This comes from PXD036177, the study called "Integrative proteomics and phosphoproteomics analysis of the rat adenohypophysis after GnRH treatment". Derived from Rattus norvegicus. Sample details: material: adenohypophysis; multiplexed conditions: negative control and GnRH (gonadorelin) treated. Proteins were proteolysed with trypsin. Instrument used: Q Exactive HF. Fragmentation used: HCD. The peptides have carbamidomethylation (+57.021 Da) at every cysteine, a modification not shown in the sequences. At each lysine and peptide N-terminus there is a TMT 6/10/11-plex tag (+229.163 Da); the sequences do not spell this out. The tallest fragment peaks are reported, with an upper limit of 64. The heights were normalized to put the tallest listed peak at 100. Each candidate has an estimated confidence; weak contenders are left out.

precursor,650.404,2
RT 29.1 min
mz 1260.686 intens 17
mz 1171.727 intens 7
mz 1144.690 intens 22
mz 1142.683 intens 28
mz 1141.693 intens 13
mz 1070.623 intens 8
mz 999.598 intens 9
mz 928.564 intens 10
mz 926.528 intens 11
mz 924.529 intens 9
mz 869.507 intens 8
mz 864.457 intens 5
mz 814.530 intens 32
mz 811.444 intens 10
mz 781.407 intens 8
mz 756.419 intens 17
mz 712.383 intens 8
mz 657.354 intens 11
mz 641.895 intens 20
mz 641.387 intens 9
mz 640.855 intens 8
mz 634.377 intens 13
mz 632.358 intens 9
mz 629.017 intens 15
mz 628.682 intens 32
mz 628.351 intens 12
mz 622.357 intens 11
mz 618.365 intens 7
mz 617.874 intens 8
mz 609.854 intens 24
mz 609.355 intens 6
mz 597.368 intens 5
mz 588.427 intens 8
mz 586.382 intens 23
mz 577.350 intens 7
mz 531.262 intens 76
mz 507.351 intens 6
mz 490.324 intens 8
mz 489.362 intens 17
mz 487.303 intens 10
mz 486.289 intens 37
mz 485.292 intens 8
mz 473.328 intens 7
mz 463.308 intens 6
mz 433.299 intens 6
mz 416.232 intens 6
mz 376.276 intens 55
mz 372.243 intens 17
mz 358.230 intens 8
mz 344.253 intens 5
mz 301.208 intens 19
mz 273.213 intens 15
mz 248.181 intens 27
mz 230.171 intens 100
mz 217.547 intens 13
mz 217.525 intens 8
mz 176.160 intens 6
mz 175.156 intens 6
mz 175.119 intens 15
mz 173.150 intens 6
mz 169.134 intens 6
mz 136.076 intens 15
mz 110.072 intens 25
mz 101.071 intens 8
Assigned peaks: y1 = 376.276 | y2 = 489.362 | y3 = 588.427 | y5 = 814.530 | y6 = 928.564 | y7 = 999.598 | b1 = 301.208 | b2 = 372.243 | b3 = 486.289 | b5 = 712.383 | b6 = 811.444 | b7 = 924.529 | a1 = 273.213 | a2 = 344.253 | prec-NH3++ = 641.895 | tag ion = 230.171
Hits:
- AANPEVLK, good
Theoretical neutral mass: 1298.7964 Da | Explained intensity: 38% | Backbone bonds with an ion: 6 of 7 | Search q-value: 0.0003 | Protein: Family with sequence similarity 13, member A (Fam13a, D3ZA02) | Stretches of unproven order: P4-E5